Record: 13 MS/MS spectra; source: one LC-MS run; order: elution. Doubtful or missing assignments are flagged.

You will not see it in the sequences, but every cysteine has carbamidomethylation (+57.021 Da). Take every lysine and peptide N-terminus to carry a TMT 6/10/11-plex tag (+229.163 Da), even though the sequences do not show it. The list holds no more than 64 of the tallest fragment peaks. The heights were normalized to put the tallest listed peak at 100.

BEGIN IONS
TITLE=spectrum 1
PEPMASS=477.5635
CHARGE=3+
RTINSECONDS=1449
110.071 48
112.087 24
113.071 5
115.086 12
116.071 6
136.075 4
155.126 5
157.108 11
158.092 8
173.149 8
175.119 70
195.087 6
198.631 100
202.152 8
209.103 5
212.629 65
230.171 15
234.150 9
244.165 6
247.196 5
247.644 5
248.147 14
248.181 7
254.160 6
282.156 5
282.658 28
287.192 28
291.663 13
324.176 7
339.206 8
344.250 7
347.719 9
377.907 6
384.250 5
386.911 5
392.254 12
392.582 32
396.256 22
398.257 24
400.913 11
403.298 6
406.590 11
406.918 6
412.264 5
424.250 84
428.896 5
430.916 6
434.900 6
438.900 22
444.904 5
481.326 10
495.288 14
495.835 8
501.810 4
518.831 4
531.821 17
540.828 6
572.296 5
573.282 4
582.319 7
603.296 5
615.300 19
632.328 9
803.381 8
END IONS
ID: GHASTSS[Phospho]YRR (prob. 0.70) / GHASTS[Phospho]SYRR (prob. 0.15) / GHAST[Phospho]SSYRR (prob. 0.10)
The fragments leave the site open.
Matched peaks (top candidate): {"175.119": "y1", "247.644": "y3(2+)", "287.192": "b1", "424.250": "b2", "212.629": "b2(2+)", "495.288": "b3", "248.147": "b3(2+)", "582.319": "b4", "291.663": "b4(2+)", "157.108": "y1-H2O", "158.092": "y1-NH3", "282.156": "y4-H3PO4(2+)", "282.658": "b4-H2O(2+)", "396.256": "a2", "444.904": "prec-H3PO4(3+)", "209.103": "int HA", "110.071": "H immonium", "112.087": "R-NH3 immonium", "136.075": "Y immonium", "230.171": "cleaved tag"}

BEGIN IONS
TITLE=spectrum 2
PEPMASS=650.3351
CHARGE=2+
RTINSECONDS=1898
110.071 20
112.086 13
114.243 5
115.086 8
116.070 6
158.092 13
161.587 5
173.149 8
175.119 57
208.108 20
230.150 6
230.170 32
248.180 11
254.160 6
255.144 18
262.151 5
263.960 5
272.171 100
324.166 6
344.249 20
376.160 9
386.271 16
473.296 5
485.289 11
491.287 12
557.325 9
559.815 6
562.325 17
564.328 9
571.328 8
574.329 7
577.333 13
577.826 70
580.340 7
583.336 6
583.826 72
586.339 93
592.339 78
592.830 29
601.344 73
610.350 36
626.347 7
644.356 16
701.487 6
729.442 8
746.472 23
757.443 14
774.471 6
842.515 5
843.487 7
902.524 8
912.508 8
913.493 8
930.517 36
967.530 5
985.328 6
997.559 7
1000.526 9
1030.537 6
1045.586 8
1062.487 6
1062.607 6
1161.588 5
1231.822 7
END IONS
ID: RSTSLSS[Phospho]PR (prob. 0.98)
Precursor mass error: +0.8 ppm
Matched peaks: {"175.119": "y1", "272.171": "y2", "386.271": "b1", "774.471": "b5", "158.092": "y1-NH3", "254.160": "y2-H2O", "255.144": "y2-NH3", "557.325": "b3-NH3", "644.356": "b4-NH3", "757.443": "b5-NH3", "843.487": "b6-H2O", "930.517": "b7-H3PO4", "746.472": "a5", "601.344": "prec-H3PO4(2+)", "112.086": "R-NH3 immonium", "230.170": "cleaved tag"}

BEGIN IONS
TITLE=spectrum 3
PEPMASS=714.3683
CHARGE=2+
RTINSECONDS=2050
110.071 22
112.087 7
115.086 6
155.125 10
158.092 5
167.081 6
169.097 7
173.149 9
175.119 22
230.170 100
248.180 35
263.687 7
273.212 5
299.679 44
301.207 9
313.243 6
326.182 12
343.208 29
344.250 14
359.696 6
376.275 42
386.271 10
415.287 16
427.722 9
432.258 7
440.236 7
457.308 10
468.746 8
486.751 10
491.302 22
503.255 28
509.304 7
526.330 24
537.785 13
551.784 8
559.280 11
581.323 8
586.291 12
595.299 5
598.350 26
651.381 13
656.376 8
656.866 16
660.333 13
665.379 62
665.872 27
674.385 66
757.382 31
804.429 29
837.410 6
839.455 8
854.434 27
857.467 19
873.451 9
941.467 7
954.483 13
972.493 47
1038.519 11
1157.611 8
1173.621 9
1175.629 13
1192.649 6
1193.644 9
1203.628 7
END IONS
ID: ARS[Phospho]PTDDK (prob. 0.98)
Precursor mass error: -0.2 ppm
Matched peaks: {"376.275": "y1", "491.302": "y2", "804.429": "y5", "301.207": "b1", "457.308": "b2", "873.451": "y6-H3PO4", "526.330": "b3-H3PO4", "839.455": "b6-H3PO4", "954.483": "b7-H3PO4", "273.212": "a1", "665.379": "prec-H3PO4(2+)", "112.087": "R-NH3 immonium", "230.170": "cleaved tag"}

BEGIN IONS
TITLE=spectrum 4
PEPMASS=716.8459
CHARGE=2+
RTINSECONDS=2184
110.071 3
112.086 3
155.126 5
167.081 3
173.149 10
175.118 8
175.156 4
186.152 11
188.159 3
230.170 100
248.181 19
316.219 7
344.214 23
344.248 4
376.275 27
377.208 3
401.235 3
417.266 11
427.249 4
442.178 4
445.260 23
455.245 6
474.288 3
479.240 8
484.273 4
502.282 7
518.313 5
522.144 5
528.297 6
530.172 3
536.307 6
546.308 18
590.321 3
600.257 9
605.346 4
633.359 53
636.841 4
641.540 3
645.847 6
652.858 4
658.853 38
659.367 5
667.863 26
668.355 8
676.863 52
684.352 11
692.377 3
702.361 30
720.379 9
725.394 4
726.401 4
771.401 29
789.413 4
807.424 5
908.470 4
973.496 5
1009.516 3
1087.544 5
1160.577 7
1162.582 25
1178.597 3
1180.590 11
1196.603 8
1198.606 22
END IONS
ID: NTTS[Phospho]SPCK (prob. 0.45) / NTTSS[Phospho]PCK (prob. 0.40) / NTT[Phospho]SSPCK (prob. 0.10)
The fragments leave the site open.
Matched peaks (top candidate): {"376.275": "y1", "536.307": "y2", "633.359": "y3", "344.214": "b1", "445.260": "b2", "546.308": "b3", "789.413": "y5-H3PO4", "427.249": "b2-H2O", "528.297": "b3-H2O", "702.361": "b5-H3PO4", "316.219": "a1", "417.266": "a2", "518.313": "a3", "667.863": "prec-H3PO4(2+)", "230.170": "cleaved tag"}

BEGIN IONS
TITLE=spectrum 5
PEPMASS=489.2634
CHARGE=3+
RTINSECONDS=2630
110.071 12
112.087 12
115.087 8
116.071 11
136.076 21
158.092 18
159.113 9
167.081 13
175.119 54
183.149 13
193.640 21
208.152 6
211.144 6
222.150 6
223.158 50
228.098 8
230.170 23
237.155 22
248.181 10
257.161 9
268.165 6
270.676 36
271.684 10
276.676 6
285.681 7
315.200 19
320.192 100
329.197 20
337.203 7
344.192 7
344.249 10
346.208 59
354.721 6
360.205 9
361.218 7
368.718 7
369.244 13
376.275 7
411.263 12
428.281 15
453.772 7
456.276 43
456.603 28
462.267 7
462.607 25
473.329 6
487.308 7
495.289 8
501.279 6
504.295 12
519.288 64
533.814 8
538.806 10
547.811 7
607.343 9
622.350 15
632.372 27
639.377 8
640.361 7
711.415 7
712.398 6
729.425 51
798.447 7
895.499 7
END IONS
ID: RSPS[Phospho]PLGTSVR (prob. 0.99)
Precursor mass error: +2.1 ppm
Matched peaks: {"175.119": "y1", "361.218": "y3", "462.267": "y4", "519.288": "y5", "632.372": "y6", "729.425": "y7", "193.640": "b1(2+)", "237.155": "b2(2+)", "285.681": "b3(2+)", "158.092": "y1-NH3", "257.161": "y2-NH3", "344.192": "y3-NH3", "501.279": "y5-H2O", "711.415": "y7-H2O", "712.398": "y7-NH3", "798.447": "y8-H3PO4", "895.499": "y9-H3PO4", "456.276": "b2-NH3", "276.676": "b3-H2O(2+)", "639.377": "b4-H3PO4", "320.192": "b4-H3PO4(2+)", "368.718": "b5-H3PO4(2+)", "453.772": "b7-H3PO4(2+)", "504.295": "b8-H3PO4(2+)", "547.811": "b9-H3PO4(2+)", "456.603": "prec-H3PO4(3+)", "183.149": "int PL-CO", "211.144": "int PL", "268.165": "int PLG", "112.087": "R-NH3 immonium", "230.170": "cleaved tag"}

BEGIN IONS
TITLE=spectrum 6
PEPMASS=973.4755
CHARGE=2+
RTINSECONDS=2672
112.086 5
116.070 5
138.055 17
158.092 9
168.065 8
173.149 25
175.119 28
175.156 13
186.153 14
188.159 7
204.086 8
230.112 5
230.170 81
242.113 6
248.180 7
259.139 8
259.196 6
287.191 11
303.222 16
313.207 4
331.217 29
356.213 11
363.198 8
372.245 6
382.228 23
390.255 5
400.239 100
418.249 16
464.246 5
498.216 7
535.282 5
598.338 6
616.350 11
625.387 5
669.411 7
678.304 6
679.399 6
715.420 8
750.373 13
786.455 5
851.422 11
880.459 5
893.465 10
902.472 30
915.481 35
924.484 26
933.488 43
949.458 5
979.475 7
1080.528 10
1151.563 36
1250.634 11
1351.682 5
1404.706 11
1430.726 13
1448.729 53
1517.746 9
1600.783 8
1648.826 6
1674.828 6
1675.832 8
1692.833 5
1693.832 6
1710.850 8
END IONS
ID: TS[Phospho]PTVATQTGASATSTR (prob. 0.99)
Precursor mass error: +0.4 ppm
Matched peaks: {"175.119": "y1", "363.198": "y3", "464.246": "y4", "535.282": "y5", "750.373": "y8", "851.422": "y9", "979.475": "y10", "1080.528": "y11", "1151.563": "y12", "1250.634": "y13", "1351.682": "y14", "1448.729": "y15", "331.217": "b1", "498.216": "b2", "158.092": "y1-NH3", "259.139": "y2-NH3", "1430.726": "y15-H2O", "1517.746": "y16-H3PO4", "400.239": "b2-H3PO4", "598.338": "b4-H3PO4", "678.304": "b4-H2O", "949.458": "b7-H2O", "303.222": "a1", "924.484": "prec-H3PO4(2+)", "230.112": "int TQ", "112.086": "R-NH3 immonium", "230.170": "cleaved tag"}

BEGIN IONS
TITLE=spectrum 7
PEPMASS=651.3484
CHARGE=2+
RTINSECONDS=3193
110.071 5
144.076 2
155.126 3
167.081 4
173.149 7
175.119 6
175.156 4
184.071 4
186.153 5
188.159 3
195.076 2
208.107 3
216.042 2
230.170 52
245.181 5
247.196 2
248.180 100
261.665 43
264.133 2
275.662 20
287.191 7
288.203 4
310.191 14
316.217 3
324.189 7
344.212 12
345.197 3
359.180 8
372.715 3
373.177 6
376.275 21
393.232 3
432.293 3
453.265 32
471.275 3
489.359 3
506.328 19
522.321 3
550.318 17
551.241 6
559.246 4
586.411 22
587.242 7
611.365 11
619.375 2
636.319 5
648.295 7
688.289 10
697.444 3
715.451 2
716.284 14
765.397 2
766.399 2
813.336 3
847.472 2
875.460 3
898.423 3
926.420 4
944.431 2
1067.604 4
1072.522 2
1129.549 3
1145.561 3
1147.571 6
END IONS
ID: TMSS[Phospho]PIK (prob. 0.45) / T[Phospho]MSSPIK (prob. 0.20) / TMS[Phospho]SPIK (prob. 0.20)
The fragments leave the site open.
Matched peaks (top candidate): {"376.275": "y1", "489.359": "y2", "586.411": "y3", "716.284": "b4", "813.336": "b5", "926.420": "b6", "688.289": "a4", "898.423": "a6", "230.170": "cleaved tag"}

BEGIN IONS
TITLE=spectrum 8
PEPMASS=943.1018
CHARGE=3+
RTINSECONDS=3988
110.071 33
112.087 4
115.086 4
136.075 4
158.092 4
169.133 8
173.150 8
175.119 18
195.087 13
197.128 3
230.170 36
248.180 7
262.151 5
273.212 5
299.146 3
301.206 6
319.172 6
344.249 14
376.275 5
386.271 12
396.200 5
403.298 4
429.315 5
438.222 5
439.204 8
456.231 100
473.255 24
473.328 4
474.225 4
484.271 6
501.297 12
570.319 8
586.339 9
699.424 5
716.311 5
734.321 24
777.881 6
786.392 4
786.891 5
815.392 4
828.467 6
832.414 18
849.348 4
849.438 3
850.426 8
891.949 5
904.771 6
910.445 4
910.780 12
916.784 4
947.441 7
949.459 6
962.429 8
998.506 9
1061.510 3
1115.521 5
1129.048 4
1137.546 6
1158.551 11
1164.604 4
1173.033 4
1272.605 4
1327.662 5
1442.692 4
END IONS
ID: RDS[Phospho]FDDRGPSLNPVLDYDHGSR (prob. 0.99)
Precursor mass error: -3.2 ppm
Matched peaks: {"175.119": "y1", "262.151": "y2", "319.172": "y3", "456.231": "y4", "734.321": "y6", "849.348": "y7", "962.429": "y8", "1158.551": "y10", "1272.605": "y11", "891.949": "y16(2+)", "949.459": "y17(2+)", "386.271": "b1", "501.297": "b2", "158.092": "y1-NH3", "438.222": "y4-H2O", "439.204": "y4-NH3", "716.311": "y6-H2O", "484.271": "b2-NH3", "570.319": "b3-H3PO4", "832.414": "b5-H3PO4", "947.441": "b6-H3PO4", "474.225": "b6-H3PO4(2+)", "786.392": "b12-H3PO4(2+)", "998.506": "b16-H3PO4(2+)", "1137.546": "b18-H3PO4(2+)", "910.445": "prec-H3PO4(3+)", "169.133": "int PV-CO", "195.087": "int HG", "197.128": "int PV", "110.071": "H immonium", "112.087": "R-NH3 immonium", "136.075": "Y immonium", "230.170": "cleaved tag", "786.891": "b12-H3PO4(2+) M+1", "910.780": "prec-H3PO4(3+) M+1"}

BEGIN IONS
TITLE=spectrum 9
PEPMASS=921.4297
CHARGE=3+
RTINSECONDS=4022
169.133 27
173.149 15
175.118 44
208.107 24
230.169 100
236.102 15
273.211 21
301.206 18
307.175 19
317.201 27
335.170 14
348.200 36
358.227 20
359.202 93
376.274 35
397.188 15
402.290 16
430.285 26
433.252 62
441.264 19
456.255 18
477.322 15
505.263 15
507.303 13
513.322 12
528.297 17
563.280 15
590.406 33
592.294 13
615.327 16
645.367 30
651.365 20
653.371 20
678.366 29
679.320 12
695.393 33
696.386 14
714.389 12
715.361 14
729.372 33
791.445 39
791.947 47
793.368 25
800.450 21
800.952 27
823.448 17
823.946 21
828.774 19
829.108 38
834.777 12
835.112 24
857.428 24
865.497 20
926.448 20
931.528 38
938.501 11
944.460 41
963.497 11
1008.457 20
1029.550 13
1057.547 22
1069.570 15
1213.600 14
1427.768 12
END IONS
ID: AGM[Oxidation]SSNQSISS[Phospho]PVLDAVPRT[Phospho]PSR (prob. 0.70) / AGM[Oxidation]SSNQSIS[Phospho]SPVLDAVPRT[Phospho]PSR (prob. 0.20)
The fragments leave the site open.
Matched peaks (top candidate): {"175.118": "y1", "359.202": "y3", "397.188": "y6(2+)", "301.206": "b1", "358.227": "b2", "505.263": "b3", "592.294": "b4", "679.320": "b5", "793.368": "b6", "1008.457": "b8", "695.393": "y6-H3PO4", "348.200": "y6-H3PO4(2+)", "865.497": "y8-H3PO4", "433.252": "y8-H3PO4(2+)", "645.367": "y12-H3PO4(2+)", "441.264": "b3-CH4SO", "528.297": "b4-CH4SO", "615.327": "b5-CH4SO", "729.372": "b6-CH4SO", "857.428": "b7-CH4SO", "944.460": "b8-CH4SO", "1057.547": "b9-CH4SO", "273.211": "a1", "230.169": "cleaved tag"}

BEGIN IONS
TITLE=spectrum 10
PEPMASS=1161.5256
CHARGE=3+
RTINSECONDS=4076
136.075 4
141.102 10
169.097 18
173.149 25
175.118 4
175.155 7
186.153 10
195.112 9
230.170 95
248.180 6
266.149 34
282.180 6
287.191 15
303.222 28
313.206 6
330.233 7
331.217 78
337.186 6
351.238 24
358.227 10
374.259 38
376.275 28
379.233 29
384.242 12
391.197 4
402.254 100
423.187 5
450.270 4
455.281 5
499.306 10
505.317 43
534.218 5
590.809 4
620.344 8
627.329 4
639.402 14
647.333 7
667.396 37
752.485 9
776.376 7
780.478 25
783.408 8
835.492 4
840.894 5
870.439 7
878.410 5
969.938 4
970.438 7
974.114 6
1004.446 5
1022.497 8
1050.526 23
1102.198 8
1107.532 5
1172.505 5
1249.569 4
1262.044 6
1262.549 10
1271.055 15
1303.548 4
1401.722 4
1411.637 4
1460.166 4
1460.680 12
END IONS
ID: TAPPALPT[Phospho]GYDSEEEEESRPM[Oxidation]SYDEK (prob. 0.50) / TAPPALPTGY[Phospho]DSEEEEESRPM[Oxidation]SYDEK (prob. 0.15) / TAPPALPTGYDSEEEEES[Phospho]RPM[Oxidation]SYDEK (prob. 0.15) / TAPPALPTGYDS[Phospho]EEEEESRPM[Oxidation]SYDEK (prob. 0.10)
The fragments leave the site open.
Matched peaks (top candidate): {"376.275": "y1", "505.317": "y2", "620.344": "y3", "783.408": "y4", "870.439": "y5", "331.217": "b1", "402.254": "b2", "499.306": "b3", "667.396": "b5", "780.478": "b6", "1050.526": "y7-CH4SO", "384.242": "b2-H2O", "303.222": "a1", "374.259": "a2", "639.402": "a5", "752.485": "a6", "141.102": "int AP-CO", "169.097": "int AP", "195.112": "int PP", "266.149": "int APP", "282.180": "int PAL", "337.186": "int APPA", "379.233": "int PPAL", "136.075": "Y immonium", "230.170": "cleaved tag"}

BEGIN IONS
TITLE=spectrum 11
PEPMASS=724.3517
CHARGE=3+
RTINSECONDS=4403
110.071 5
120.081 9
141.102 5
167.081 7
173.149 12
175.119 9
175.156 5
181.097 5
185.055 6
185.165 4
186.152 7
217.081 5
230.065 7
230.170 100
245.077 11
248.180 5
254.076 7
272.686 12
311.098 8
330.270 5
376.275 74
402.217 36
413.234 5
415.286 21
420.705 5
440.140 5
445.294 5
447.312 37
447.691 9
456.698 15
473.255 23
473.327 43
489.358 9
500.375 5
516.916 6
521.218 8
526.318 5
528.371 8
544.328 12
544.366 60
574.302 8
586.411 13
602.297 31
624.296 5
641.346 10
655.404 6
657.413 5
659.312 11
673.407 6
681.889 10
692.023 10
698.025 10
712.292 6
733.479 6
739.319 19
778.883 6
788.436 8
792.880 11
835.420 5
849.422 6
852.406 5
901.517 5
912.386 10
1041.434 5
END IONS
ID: S[Phospho]NIDISSGLEDEEPK (prob. 0.90)
Precursor mass error: -5.3 ppm
Matched peaks: {"376.275": "y1", "473.327": "y2", "624.296": "b3", "739.319": "b4", "852.406": "b5", "413.234": "b2-H3PO4", "526.318": "b3-H3PO4", "641.346": "b4-H3PO4", "230.170": "cleaved tag"}

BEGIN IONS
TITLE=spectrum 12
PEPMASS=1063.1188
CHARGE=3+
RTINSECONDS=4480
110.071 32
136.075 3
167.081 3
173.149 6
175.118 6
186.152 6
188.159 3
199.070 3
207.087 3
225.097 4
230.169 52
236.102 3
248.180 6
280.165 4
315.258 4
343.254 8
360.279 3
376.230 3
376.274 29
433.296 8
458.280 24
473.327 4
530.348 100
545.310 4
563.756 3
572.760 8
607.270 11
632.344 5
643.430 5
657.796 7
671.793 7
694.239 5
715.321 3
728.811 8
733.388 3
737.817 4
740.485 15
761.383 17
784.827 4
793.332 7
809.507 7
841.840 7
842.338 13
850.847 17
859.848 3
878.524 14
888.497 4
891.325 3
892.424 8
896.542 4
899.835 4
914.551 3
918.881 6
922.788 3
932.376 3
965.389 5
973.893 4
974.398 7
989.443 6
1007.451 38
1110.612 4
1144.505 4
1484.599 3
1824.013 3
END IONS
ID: LDSSEMDHS[Phospho]ENEDYTMSS[Phospho]PLPGK (prob. 0.80) / LDSSEMDHS[Phospho]ENEDYT[Phospho]MSSPLPGK (prob. 0.10)
The fragments leave the site open.
Matched peaks (top candidate): {"376.274": "y1", "433.296": "y2", "530.348": "y3", "643.430": "y4", "740.485": "y5", "343.254": "b1", "458.280": "b2", "545.310": "b3", "632.344": "b4", "761.383": "b5", "892.424": "b6", "1007.451": "b7", "1144.505": "b8", "572.760": "b8(2+)", "899.835": "b13(2+)", "809.507": "y6-H3PO4", "896.542": "y7-H3PO4", "989.443": "b7-H2O", "563.756": "b8-H2O(2+)", "607.270": "b9-H3PO4(2+)", "671.793": "b10-H3PO4(2+)", "728.811": "b11-H3PO4(2+)", "793.332": "b12-H3PO4(2+)", "850.847": "b13-H3PO4(2+)", "891.325": "b13-NH3(2+)", "932.376": "b14-H3PO4(2+)", "315.258": "a1", "733.388": "a5", "110.071": "H immonium", "136.075": "Y immonium", "230.169": "cleaved tag"}

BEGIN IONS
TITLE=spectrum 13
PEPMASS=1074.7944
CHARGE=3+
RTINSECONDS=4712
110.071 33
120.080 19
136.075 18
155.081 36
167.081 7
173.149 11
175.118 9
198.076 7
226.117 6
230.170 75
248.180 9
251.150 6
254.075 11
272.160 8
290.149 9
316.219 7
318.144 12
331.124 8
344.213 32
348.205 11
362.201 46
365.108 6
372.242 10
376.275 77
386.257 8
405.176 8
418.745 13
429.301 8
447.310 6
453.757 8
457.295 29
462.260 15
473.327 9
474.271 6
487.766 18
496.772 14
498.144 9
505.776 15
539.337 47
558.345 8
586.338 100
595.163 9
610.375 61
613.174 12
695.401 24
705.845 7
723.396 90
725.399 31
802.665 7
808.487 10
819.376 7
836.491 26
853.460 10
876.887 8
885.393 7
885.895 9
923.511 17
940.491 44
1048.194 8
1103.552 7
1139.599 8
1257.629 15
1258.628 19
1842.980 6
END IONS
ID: NLEHLSS[Phospho]FSS[Phospho]DEDDPGYSQDAYK (prob. 0.40) / NLEHLSS[Phospho]FS[Phospho]SDEDDPGYSQDAYK (prob. 0.35) / NLEHLSSFS[Phospho]S[Phospho]DEDDPGYSQDAYK (prob. 0.20)
The fragments leave the site open.
Matched peaks (top candidate): {"376.275": "y1", "539.337": "y2", "610.375": "y3", "725.399": "y4", "853.460": "y5", "940.491": "y6", "1103.552": "y7", "1257.629": "y9", "344.213": "b1", "457.295": "b2", "586.338": "b3", "723.396": "b4", "362.201": "b4(2+)", "418.745": "b5(2+)", "923.511": "b6", "462.260": "b6(2+)", "496.772": "b7-H3PO4(2+)", "1139.599": "b8-H3PO4", "316.219": "a1", "429.301": "a2", "558.345": "a3", "695.401": "a4", "155.081": "int PG", "251.150": "int HL", "318.144": "int PGY", "331.124": "int SQD", "405.176": "int PGYS", "110.071": "H immonium", "120.080": "F immonium", "136.075": "Y immonium", "230.170": "cleaved tag", "1258.628": "y9 M+1"}

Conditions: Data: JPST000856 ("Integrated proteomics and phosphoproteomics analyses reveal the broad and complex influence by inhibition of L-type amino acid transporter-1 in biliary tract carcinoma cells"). Organism(s): Homo sapiens. Four biliary tract cancer cell lines were treated with the LAT1-specific inhibitor JPH203 to examine changes in protein expression and phosphorylation signalling. Treated and control samples of each cell line were labelled with tandem mass tags and analysed as whole proteome and as IMAC-enriched phosphoproteome, each labelled set split into several fractions. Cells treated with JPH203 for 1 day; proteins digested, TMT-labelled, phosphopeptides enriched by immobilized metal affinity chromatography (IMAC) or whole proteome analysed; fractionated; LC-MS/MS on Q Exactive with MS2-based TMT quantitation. Experimental condition: strain: HuCCT1; material: biliary tract cancer cells; extract: IMAC phosphopeptide enrichment. The digest was prepared with trypsin. Instrument of acquisition: Q Exactive.